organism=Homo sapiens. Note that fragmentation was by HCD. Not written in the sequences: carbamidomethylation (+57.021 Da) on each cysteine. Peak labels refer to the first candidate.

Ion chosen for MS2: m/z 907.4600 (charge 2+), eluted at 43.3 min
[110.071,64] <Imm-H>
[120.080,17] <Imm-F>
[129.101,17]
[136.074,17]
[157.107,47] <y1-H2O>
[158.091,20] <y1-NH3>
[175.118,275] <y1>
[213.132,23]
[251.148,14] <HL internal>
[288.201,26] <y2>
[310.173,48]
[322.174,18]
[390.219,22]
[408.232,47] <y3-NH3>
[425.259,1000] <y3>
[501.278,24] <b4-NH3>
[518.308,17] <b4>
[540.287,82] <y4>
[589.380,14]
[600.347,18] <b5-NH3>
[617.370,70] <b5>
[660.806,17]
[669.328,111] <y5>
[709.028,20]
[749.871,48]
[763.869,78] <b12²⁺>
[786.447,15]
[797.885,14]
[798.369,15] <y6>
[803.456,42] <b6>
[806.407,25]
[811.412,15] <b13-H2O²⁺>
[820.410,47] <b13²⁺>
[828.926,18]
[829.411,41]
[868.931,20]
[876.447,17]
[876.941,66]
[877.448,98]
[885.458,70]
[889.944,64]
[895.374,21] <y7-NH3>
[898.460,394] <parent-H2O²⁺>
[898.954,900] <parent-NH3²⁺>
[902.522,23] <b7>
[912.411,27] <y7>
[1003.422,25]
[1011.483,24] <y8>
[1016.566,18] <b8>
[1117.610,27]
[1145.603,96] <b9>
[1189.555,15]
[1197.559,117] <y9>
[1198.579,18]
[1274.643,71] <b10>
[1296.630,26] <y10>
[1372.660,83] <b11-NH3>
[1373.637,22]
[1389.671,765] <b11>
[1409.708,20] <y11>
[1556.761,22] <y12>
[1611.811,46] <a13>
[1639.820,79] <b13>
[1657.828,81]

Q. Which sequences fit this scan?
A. [Acetyl]-KSFLVWVNEEDHLR
P(correct): 0.99

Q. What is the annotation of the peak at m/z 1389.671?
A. The identity of the m/z 1389.671 peak is b11: the first 11 residues (KSFLVWVNEED), charge 1+.

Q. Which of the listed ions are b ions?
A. b4, b5, b6, b7, b8, b9, b10, b11, b12 and b13.

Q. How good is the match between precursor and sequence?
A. The expected m/z is 907.4652, making the error -5.8 ppm.

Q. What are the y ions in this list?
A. y1, y2, y3, y4, y5, y6, y7, y8, y9, y10, y11 and y12.